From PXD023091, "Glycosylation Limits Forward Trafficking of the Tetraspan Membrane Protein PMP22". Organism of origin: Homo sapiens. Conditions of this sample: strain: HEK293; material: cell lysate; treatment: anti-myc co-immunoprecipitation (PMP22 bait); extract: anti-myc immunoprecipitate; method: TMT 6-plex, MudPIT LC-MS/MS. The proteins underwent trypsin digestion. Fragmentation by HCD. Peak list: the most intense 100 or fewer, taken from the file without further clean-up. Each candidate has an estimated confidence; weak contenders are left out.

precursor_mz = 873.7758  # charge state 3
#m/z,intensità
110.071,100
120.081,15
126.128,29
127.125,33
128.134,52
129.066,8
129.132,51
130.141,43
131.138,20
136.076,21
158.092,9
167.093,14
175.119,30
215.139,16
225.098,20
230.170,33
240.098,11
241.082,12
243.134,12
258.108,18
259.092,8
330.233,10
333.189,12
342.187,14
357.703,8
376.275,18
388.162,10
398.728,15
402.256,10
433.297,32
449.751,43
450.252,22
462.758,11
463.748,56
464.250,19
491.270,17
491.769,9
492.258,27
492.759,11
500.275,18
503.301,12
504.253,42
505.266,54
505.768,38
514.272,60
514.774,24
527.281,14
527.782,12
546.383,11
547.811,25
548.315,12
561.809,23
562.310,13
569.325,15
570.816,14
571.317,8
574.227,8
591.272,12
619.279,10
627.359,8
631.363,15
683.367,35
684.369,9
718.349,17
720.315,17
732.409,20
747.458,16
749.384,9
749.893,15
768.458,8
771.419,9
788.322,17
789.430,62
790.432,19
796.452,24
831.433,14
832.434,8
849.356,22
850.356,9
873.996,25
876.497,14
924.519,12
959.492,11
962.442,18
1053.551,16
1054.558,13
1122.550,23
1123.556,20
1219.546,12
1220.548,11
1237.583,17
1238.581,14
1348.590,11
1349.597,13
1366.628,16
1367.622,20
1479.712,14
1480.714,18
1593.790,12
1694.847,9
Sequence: [TMT6plex]-TATQTGHTLLEDYQIVDNSQR
Posterior probability: 99%
Modifications: a TMT 6/10/11-plex tag on the N-terminus
Formula: C108[13C]4H180N31[15N]O40
Precursor error: -3.2 ppm
Explained intensity: 62%
Source protein: Spartin (SPART, Q8N0X7)
Protein positions: 616-636
Organism: Homo sapiens
Measured neutral mass: 2618.306 Da
Interpreted peaks: imm. H = 110.071, reporter ion = 126.128, reporter ion = 127.125, reporter ion = 128.134, reporter ion = 129.132, reporter ion = 130.141, reporter ion = 131.138, imm. Y = 136.076, y1-NH3 = 158.092, y1 = 175.119, internal TL = 215.139, cleaved tag = 230.170, internal LE = 243.134, b2 = 402.256, b7(2+) = 463.748, b7(2+) iso1 = 464.250, b3 = 503.301, y4 = 504.253, b8-H2O(2+) = 505.266, b8-H2O(2+) iso1 = 505.768, b8(2+) = 514.272, b8(2+) iso1 = 514.774, b9-H2O(2+) = 561.809, b9-H2O(2+) iso1 = 562.310, b9(2+) = 570.816, b9(2+) iso1 = 571.317, y5 = 619.279, b10(2+) = 627.359, b4 = 631.363, b11-NH3(2+) = 683.367, y6 = 718.349, b5 = 732.409, b12(2+) = 749.384, b12(2+) iso1 = 749.893, b6-H2O = 771.419, b6 = 789.430, b6 iso1 = 790.432, y7 = 831.433, y7 iso1 = 832.434, y8 = 959.492, y9 = 1122.550, y9 iso1 = 1123.556, y10 = 1237.583, y10 iso1 = 1238.581, y11-NH3 = 1349.597, y11 = 1366.628, y11 iso1 = 1367.622, y12 = 1479.712, y12 iso1 = 1480.714